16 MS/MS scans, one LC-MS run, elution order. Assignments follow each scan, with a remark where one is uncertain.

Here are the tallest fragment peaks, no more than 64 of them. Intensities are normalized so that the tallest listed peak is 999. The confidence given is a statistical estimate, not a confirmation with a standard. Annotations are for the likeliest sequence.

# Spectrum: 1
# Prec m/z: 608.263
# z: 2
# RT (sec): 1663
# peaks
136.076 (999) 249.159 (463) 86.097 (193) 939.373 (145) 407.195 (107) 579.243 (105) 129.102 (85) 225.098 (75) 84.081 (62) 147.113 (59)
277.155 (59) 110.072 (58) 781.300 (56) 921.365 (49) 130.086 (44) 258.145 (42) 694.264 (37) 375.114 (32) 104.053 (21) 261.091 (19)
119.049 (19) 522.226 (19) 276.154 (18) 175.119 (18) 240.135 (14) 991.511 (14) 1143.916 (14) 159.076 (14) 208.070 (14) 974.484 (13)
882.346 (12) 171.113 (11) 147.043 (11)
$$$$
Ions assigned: no ion series assigned
Candidate peptides: none found

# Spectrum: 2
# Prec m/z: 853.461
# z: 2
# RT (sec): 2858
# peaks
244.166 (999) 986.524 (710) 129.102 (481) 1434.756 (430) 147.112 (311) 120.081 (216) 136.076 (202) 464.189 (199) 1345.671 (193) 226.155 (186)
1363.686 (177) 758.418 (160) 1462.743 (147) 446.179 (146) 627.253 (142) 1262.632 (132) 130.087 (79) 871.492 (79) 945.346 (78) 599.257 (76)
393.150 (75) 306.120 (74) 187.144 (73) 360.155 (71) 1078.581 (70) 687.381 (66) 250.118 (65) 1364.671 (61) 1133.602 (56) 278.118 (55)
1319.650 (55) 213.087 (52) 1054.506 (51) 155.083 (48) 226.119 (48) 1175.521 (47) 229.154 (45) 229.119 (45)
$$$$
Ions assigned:
y1 +K	147.112
y2 +P	244.166
b7	687.381
b8 +A	758.418
b9 +L	871.492
b10 +D	986.524
b11 +F	1133.602
b12 +T(fo)	1262.632
b13 +T	1363.686
b14 +V	1462.743
y1-18	129.102
y1-17	130.087
y2-18	226.155
b13-18	1345.671
a14	1434.756
int LD	229.119
imm. F	120.081
Candidate peptides: {"RVVSSTGALDFT(fo)TVPK": "probable", "RVVSSTGALDFTT(fo)VPK": "unlikely"}
The doubt is over which residue is modified.

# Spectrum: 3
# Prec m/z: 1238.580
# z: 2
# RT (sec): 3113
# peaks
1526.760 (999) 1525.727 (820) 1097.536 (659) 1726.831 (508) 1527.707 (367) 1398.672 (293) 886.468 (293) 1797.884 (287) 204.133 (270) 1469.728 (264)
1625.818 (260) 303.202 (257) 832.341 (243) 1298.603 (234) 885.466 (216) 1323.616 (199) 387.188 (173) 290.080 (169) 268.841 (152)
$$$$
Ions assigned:
y2 +GK	204.133
y3 +V	303.202
y8	885.466
y10 +PD	1097.536
y12 +SN	1298.603
y15 +GAV	1525.727
b4	387.188
b8-18	832.341
int EC(cam)	290.080
y8 13C	886.468
Candidate peptides: {"VSAEC(cam)MATVGAVSNPDHMNTVVGK at M+2": "probable"}

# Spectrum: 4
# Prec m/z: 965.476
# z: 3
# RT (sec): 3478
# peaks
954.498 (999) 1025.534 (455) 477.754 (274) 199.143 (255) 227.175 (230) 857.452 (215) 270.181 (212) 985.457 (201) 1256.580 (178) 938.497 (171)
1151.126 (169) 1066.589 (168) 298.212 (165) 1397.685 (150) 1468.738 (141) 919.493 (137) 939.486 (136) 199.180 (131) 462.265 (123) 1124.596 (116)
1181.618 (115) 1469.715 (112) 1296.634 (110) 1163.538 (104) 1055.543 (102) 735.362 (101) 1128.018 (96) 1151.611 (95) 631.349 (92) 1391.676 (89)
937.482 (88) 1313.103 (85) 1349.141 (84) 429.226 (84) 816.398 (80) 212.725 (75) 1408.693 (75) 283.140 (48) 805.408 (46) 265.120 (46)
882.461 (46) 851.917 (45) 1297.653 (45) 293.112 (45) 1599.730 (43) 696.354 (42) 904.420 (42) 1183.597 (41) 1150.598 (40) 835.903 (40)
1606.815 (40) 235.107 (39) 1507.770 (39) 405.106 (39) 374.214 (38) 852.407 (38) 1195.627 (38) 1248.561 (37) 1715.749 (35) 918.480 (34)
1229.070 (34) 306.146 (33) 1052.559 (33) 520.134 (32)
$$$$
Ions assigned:
y3 +QAR	374.214
y5 +KE	631.349
y7 +PE	857.452
y7(2+)	429.226
y8 +P	954.498
y8(2+)	477.754
y9 +A	1025.534
y10 +V	1124.596
y11 +A	1195.627
y14 +C(cam)ED	1599.730
b9	919.493
y8-17	937.482
int DC(cam)E	405.106
int DC(cam)ED	520.134
Candidate peptides: {"ALKSAADYVFLDC(cam)EDAVAPPEKEQAR at M+1": "possible", "AIKSAADYVFLDC(cam)EDAVAPPEKEQAR at M+1": "possible"}
Leucine and isoleucine cannot be told apart here.

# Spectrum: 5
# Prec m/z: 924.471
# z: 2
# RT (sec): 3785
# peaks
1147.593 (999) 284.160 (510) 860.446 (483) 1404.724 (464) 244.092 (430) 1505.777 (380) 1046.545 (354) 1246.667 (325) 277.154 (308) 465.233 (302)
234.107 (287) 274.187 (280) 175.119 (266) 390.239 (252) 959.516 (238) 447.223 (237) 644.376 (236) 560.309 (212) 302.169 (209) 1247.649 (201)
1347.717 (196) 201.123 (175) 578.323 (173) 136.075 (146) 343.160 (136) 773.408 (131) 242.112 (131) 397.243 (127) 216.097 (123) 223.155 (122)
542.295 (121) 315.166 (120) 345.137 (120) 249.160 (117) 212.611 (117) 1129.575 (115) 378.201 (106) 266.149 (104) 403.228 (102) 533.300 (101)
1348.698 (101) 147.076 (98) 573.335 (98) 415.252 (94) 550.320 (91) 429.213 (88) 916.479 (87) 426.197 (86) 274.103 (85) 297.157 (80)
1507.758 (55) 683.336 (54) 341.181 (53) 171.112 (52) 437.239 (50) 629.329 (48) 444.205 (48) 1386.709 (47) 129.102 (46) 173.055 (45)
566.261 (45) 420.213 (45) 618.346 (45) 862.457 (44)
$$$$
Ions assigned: no ion series assigned
Candidate peptides: unknown

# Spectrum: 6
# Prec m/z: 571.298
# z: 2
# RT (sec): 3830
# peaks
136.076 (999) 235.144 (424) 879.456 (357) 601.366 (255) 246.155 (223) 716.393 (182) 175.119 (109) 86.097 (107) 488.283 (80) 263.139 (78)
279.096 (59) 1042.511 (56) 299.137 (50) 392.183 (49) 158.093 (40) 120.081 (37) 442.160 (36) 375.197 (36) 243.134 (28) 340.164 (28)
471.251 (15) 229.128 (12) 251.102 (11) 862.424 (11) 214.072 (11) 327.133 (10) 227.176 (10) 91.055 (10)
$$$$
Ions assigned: no ion series assigned
Candidate peptides: not identified

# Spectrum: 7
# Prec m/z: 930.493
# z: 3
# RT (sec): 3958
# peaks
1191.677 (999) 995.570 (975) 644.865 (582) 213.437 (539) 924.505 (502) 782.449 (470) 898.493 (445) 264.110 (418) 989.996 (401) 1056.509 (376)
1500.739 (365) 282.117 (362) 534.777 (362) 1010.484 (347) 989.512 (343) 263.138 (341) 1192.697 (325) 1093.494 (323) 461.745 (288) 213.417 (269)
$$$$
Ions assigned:
y7	782.449
y9 +AA	924.505
y10 +A	995.570
y12 +PV	1191.677
y13(2+) +P	644.865
b10(2+)	534.777
b14	1500.739
Candidate peptides: {"ALGGKLEDHFVEFGPPVAAASIAQVHK at M+1": "possible"}

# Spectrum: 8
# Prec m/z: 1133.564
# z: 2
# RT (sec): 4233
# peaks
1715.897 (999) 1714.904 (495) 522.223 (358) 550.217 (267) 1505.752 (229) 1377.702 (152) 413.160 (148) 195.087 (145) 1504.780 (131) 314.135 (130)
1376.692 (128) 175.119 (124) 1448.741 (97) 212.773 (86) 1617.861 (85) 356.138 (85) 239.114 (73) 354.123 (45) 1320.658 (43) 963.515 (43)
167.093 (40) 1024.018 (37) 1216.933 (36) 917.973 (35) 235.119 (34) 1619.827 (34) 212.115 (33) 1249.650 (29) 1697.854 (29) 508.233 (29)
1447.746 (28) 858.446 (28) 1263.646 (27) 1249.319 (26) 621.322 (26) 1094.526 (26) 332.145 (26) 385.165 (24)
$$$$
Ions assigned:
y1 +R	175.119
y4 +MAM	508.233
y5 +I	621.322
y9	963.515
y14	1376.692
y15 +A	1447.746
y16 +G	1504.780
y17 +L	1617.861
y18 +P	1714.904
b3 +SMH	356.138
b4 +G	413.160
b5 +H	550.217
y18-17	1697.854
y19-17(2+)	917.973
a4	385.165
a5	522.223
int HGH	332.145
y14 13C	1377.702
y15 13C	1448.741
y18 13C	1715.897
Candidate peptides: {"SMHGHPLGAGGGIEAVATIMAMR at M+2": "confident"}

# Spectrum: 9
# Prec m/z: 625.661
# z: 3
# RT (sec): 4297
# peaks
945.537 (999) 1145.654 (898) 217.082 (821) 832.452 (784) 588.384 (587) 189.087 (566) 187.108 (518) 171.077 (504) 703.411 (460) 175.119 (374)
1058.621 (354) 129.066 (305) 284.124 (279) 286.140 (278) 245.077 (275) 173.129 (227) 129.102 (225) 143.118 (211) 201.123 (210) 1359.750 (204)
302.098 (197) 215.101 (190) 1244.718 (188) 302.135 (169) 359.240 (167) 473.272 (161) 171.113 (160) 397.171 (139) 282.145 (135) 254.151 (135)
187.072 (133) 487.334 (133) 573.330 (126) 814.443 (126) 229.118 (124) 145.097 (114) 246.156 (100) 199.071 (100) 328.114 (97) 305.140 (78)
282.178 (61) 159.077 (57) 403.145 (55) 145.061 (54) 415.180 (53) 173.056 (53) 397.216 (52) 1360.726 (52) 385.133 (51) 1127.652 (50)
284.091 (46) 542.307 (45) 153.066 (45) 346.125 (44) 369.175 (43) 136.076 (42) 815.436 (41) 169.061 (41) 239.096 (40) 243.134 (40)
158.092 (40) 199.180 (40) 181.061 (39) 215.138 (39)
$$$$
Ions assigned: no ion series assigned
Candidate peptides: unassigned

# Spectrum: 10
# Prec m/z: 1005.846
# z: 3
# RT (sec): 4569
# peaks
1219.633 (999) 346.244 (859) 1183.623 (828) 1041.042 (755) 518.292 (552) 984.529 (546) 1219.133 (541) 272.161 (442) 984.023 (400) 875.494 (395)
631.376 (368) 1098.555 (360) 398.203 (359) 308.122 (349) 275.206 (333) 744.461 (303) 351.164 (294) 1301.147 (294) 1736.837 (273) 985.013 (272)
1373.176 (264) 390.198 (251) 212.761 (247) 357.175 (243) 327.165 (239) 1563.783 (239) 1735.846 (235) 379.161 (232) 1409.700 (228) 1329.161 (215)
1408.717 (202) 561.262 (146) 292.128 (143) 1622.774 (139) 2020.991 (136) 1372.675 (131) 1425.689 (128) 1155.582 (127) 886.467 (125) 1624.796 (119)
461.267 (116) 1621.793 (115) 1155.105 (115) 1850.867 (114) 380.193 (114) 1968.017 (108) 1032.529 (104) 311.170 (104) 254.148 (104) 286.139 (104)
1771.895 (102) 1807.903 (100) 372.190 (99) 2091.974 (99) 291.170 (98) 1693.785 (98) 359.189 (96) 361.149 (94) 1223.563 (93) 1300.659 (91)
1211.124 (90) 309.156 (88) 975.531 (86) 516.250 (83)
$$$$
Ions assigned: no ion series assigned
Candidate peptides: unknown

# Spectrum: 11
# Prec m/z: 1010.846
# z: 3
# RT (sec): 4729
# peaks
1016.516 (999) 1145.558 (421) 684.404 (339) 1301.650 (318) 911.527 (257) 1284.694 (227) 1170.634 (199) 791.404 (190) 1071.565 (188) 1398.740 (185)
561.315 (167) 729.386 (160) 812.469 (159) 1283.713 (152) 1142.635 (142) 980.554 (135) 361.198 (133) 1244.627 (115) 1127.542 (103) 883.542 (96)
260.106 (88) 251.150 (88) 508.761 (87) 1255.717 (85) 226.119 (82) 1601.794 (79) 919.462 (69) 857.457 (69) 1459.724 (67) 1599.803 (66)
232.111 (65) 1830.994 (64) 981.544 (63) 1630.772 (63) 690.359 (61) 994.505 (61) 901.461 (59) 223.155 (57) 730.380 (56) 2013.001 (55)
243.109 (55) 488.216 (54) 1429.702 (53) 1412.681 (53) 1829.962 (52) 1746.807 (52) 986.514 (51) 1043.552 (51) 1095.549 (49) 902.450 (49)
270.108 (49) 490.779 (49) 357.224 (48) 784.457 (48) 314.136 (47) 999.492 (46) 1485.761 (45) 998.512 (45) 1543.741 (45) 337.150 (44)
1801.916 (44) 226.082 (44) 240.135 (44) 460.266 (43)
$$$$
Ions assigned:
y2 +WR	361.198
y3 +V	460.266
y4 +T	561.315
y5 +E	690.359
y6 +T	791.404
y7 +Q	919.462
y8 +P	1016.516
y8(2+)	508.761
y9 +E	1145.558
y10 +V	1244.627
y11 +G	1301.650
y12 +Q	1429.702
y13 +N	1543.741
y14 +S	1630.772
b3 +SLR	357.224
b6 +VLD	684.404
b8 +GA	812.469
b9 +V	911.527
b10 +C(cam)	1071.565
b11 +V	1170.634
b12 +L	1283.713
b13 +D	1398.740
b14 +S	1485.761
b15 +N	1599.803
b19	2013.001
y7-18	901.461
y8-18	998.512
y8-17	999.492
y9-18	1127.542
y12-17	1412.681
a11	1142.635
a12	1255.717
int PQ	226.119
int VC(cam)-28	232.111
int NQ	243.109
int VC(cam)	260.106
int C(cam)VLD	488.216
Candidate peptides: {"SLRVLDGAVC(cam)VLDSNQGVEPQTETVWR at M+2": "confident"}

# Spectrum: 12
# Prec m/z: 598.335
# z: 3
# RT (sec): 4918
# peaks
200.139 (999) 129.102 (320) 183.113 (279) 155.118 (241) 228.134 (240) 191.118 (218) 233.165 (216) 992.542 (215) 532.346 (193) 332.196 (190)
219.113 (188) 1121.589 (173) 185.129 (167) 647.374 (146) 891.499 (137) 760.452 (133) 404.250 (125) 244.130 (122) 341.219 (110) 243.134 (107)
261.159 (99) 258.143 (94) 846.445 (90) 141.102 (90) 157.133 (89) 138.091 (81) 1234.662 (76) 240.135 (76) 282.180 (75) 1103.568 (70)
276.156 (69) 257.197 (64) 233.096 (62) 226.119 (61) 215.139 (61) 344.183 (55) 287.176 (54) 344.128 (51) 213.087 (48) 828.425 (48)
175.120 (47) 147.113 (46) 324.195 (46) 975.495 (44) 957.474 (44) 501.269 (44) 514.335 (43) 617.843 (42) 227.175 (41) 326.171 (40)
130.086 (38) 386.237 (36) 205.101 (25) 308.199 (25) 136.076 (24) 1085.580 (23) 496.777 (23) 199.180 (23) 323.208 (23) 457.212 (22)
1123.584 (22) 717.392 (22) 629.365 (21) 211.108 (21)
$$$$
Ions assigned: no ion series assigned
Candidate peptides: not identified

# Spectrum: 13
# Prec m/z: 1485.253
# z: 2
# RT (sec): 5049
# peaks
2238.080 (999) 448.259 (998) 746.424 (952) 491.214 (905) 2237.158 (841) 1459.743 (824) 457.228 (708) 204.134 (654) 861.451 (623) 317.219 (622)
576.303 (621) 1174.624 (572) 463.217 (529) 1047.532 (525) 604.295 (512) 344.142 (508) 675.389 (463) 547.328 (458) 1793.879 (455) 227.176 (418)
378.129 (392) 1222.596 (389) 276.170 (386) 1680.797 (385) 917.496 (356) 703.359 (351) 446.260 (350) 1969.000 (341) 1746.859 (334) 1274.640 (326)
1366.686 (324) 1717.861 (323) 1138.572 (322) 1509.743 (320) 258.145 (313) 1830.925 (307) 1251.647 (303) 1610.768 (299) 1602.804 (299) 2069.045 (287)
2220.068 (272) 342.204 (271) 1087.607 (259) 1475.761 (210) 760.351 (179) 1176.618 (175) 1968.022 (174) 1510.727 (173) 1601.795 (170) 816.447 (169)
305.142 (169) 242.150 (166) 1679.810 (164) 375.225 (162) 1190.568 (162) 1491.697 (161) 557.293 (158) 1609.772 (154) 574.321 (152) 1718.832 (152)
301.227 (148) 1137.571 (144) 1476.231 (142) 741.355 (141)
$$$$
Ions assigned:
y3 +VEK	375.225
y4 +A	446.260
y5 +Q	574.321
y6 +E	703.359
y7 +L	816.447
y8 +T	917.496
y10 +GL	1087.607
y11 +S	1174.624
y15	1602.804
y16 +D	1717.861
y17 +L	1830.925
y18 +H	1968.022
y19 +T	2069.045
b3 +AGL	242.150
b11	1137.571
b15	1609.772
b16 +A	1680.797
b17 +I	1793.879
y2-18	258.145
y5-17	557.293
precursor-17(2+)	1475.761
int DLI	342.204
b11 13C	1138.572
b15 13C	1610.768
Candidate peptides: {"AGLMANDLITHLDN(deam)EAISGLTLEQAVEK at M+2": "probable"}

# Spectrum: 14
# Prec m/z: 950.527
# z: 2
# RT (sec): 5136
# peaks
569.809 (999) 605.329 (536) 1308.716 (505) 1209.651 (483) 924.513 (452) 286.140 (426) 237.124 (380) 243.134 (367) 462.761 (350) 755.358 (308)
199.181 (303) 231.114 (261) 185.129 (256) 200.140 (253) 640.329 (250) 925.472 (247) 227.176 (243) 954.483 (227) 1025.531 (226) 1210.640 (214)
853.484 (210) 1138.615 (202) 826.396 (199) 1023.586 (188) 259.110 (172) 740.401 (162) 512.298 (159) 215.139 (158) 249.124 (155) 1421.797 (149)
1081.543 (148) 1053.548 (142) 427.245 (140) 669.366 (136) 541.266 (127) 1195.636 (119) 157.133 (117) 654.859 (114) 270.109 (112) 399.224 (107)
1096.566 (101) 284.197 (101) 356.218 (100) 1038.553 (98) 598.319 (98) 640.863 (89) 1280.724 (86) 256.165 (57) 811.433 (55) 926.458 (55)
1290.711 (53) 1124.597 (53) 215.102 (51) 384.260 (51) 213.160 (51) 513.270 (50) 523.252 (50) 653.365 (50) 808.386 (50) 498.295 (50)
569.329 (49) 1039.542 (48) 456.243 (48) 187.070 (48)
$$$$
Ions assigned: no ion series assigned
Candidate peptides: no confident match

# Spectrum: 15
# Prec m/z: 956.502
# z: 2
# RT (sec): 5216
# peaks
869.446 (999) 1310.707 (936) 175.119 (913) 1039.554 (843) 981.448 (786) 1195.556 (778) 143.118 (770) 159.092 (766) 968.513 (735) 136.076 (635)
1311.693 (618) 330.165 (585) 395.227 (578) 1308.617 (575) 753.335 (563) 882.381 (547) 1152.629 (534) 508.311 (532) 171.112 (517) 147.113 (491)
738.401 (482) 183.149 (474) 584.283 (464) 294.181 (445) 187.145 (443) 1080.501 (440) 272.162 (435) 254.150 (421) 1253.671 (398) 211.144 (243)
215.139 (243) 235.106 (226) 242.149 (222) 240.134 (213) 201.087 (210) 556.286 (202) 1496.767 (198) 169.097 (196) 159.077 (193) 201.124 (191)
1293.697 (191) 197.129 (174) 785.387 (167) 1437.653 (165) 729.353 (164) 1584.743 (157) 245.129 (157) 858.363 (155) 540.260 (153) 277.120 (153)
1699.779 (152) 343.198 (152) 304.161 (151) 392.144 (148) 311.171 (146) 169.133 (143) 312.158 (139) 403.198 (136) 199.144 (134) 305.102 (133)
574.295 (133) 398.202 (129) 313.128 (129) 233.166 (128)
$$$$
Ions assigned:
y1 +K	147.113
y2 +F	294.181
y3 +T	395.227
y6 +TE(me)V	738.401
y7 +M	869.446
y8 +V	968.513
y9 +A	1039.554
y10 +L	1152.629
y11 +T	1253.671
y12 +G	1310.707
y13 +W	1496.767
b2 +GL	171.112
b3 +T	272.162
y12-17	1293.697
b3-18	254.150
b4-18	311.171
b5-18	398.202
b6-18	584.283
a2	143.118
int TG	159.077
int LT-28	187.145
int LT-18	197.129
int VT	201.124
int LT	215.139
int GTLA	343.198
int AVMT	403.198
imm. W	159.092
Candidate peptides: {"GLTGSWGTLAVMTE(me)VTFK": "possible"}

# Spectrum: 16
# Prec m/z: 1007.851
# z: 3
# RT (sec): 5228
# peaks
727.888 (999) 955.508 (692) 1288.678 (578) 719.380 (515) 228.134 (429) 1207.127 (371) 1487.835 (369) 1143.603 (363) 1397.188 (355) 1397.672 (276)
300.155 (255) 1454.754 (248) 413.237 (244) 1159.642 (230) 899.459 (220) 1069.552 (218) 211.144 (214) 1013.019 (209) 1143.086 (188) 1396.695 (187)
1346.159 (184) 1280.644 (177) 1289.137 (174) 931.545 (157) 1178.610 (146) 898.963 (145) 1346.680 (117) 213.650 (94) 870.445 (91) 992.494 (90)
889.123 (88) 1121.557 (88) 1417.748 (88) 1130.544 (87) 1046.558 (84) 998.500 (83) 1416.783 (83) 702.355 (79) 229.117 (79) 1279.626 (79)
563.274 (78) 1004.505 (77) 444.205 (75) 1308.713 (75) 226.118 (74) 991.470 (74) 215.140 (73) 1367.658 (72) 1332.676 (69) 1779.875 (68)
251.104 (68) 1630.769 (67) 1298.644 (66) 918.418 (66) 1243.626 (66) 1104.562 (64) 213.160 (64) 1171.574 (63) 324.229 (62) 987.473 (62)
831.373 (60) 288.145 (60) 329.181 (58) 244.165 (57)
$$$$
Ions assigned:
y5	719.380
y9	1171.574
y12 +GLL	1454.754
y12(2+)	727.888
y15(2+) +GID	870.445
y16(2+) +G	898.963
y17(2+) +L	955.508
y18(2+) +D	1013.019
y19(2+) +I	1069.552
y20(2+) +F	1143.086
y21(2+) +A	1178.610
y22(2+) +G	1207.127
y23(2+) +Y	1288.678
y24(2+) +D	1346.159
y25(2+) +T	1396.695
b2 +NI	228.134
b3 +T	329.181
b4 +D	444.205
y5-17	702.355
y7-17	918.418
y16-17	1779.875
y18-17(2+)	1004.505
int IT	215.140
int ID	229.117
y16(2+) 13C	899.459
y25(2+) 13C	1397.188
Candidate peptides: {"NITDYGAFIDLGGIDGLLHVTDMAWRR at M+2": "probable"}

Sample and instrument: The sample was sourced from Hyphomicrobium sp. MC8b. Differential label-free shotgun proteomics of the unsequenced dichloromethane-degrading bacterium Hyphomicrobium sp. MC8b grown with dichloromethane or methanol as sole carbon source (five biological replicates each in the study), searched against a pan-proteome database of 13 Hyphomicrobium genomes. The aim was to identify proteins needed for dichloromethane degradation, notably the DcmA dehalogenase. The digesting enzyme was trypsin. The mass spectrometer used for acquisition was Q Exactive HF.